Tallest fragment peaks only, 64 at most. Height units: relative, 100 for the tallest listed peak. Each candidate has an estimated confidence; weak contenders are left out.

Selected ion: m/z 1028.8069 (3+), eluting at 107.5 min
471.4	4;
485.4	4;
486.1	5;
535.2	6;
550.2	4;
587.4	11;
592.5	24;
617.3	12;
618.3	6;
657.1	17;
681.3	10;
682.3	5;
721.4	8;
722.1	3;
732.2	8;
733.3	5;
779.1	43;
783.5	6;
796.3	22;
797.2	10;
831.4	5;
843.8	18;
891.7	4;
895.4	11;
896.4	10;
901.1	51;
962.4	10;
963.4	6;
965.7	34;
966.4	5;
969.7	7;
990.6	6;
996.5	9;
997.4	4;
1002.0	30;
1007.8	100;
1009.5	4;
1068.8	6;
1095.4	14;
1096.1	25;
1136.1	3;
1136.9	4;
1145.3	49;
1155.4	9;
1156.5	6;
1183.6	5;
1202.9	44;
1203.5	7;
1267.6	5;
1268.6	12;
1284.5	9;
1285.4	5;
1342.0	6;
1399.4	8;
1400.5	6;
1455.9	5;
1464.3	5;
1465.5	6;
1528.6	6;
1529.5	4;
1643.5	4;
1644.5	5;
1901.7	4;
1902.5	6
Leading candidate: [TMT6plex]-K[TMT6plex]PVWVDEEDEDEEMVDMM[Oxidation]NNR (confidence 85%) / [TMT6plex]-K[TMT6plex]PVWVDEEDEDEEMVDM[Oxidation]MNNR (confidence 15%)
Same sequence; the site is what is uncertain.
Chemical formula: C123[13C]8H204N30[15N]2O47S3
Calculated mass: 3083.3928 Da
Precursor error: +2.0 ppm
Explained intensity: 62%
Backbone bonds with an ion: 15 of 20
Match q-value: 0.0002
From protein: U3 small nucleolar RNA-associated protein 18 homolog (UTP18, Q9Y5J1)
Residues: 139-159
Order not fixed by the main ion series: P2-V3, E13-M14, M18-R21
Ion assignments for the first candidate: 550.2 y4, 681.3 y5, 796.3 y6, 895.4 y7, 1155.4 y9, 1284.5 y10, 1399.4 y11, 1528.6 y12, 1643.5 y13, 1901.7 y15, 587.4 b1, 783.5 b3, 969.7 b4, 485.4 b4++, 1068.8 b5, 1183.6 b6, 592.5 b6++, 657.1 b7++, 721.4 b8++, 779.1 b9++, 843.8 b10++, 901.1 b11++, 965.7 b12++, 1095.4 b14++, 1145.3 b15++, 1202.9 b16++, 1268.6 b17++, 1136.1 b15-H2O++, 682.3 y5 13C, 797.2 y6 13C, 1156.5 y9 13C, 1285.4 y10 13C, 1400.5 y11 13C, 1529.5 y12 13C, 1644.5 y13 13C, 1902.5 y15 13C

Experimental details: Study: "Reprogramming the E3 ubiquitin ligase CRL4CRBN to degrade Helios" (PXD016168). The sample was obtained from Homo sapiens. Sample details: run type: fraction series; strain: Jurkat; material: cells; health: T-cell acute lymphoblastic leukemia cell line; time: 4 hours; tmt channels: vehicle (DMSO) x3, ALV1 1 µM, ALV2 1 µM; fraction: 1. Protease: trypsin. How were the spectra acquired? On Orbitrap Fusion Lumos, using CID. MS2 resolution: low (0.5 m/z tolerance).